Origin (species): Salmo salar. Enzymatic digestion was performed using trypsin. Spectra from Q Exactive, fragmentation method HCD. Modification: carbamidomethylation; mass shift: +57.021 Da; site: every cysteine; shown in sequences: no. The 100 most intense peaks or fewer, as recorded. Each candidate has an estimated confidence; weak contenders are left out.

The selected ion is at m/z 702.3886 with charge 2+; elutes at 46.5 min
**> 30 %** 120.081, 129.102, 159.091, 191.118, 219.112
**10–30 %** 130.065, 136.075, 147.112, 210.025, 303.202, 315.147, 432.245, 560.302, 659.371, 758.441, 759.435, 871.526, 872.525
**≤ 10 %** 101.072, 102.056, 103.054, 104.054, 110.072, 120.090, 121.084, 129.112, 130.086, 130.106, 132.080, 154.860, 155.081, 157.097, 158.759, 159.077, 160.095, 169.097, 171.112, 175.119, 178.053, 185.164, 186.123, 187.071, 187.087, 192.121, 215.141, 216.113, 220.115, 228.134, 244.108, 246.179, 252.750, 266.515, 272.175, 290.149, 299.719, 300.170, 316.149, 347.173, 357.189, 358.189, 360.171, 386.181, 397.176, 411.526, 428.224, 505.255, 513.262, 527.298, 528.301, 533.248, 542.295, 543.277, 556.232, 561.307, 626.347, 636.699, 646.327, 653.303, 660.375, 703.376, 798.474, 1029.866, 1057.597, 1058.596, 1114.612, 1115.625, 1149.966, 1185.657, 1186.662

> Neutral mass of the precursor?
(m/z − 1.00728) × 2 = 1402.763 Da.

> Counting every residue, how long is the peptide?
13 residues in total.

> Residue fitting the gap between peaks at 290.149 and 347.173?
For a gap of 57.024, the match is glycine (G), with residue mass 57.021.

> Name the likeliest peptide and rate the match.
FAAGWLVVQEGVK
Posterior probability: 0.99

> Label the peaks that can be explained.
120.081: F immonium | 129.102: y1-H2O+ | 219.112: b2+ | 159.091: W immonium | 191.118: a2+ | 871.526: y8+ | 758.441: y7+ | 659.371: y6+ | 303.202: y3+ | 147.112: y1+ | 560.302: y5+ | 432.245: y4+ | 872.525: y8+ M+1 | 244.108: int(GW) | 130.086: y1-NH3+ | 1186.662: y11+ M+1 | 1114.612: y10+ | 157.097: int(GV) | 290.149: b3+ | 228.134: int(VQ) | 1185.657: y11+ | 121.084: F immonium M+1 | 102.056: E immonium | 160.095: W immonium M+1 | 660.375: y6+ M+1 | 505.255: a5+ | 357.189: int(GWL) | 543.277: y5-NH3+ | 1057.597: y9+ | 192.121: a2+ M+1 | 542.295: y5-H2O+ | 220.115: b2+ M+1 | 159.077: int(EG-CO) | 1058.596: y9+ M+1 | 561.307: y5+ M+1 | 101.072: Q immonium | 347.173: b4+ | 646.327: b6+ | 533.248: b5+ | 300.170: int(WL) | 216.113: int(GW-CO) | 246.179: y2+ | 187.071: int(EG) | 272.175: int(WL-CO) | 386.181: int(AAGW)

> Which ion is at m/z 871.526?
Ion y8+ is the peak at m/z 871.526: the last 8 residues (LVVQEGVK), charge 1+.

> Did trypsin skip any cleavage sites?
No missed cleavages.

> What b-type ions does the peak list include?
b2, b3, b4, b5 and b6.